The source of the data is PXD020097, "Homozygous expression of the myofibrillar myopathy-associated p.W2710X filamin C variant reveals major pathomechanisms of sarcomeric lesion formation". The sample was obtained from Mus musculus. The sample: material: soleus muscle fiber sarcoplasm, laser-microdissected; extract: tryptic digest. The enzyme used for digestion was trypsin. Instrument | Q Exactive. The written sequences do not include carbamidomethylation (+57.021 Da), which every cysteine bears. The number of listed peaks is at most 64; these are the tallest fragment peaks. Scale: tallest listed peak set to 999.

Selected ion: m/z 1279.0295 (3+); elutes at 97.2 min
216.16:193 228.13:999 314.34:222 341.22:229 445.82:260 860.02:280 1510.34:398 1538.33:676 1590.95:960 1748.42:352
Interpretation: VQLSNAFGTVDATLDVEIQDKPDKPTGPIVIEALLK
Match probability: 60%
Peak identities:
m/z 1590.95: y15
m/z 860.02: y16 2+
m/z 1538.33: y29 2+
m/z 228.13: b2
m/z 341.22: b3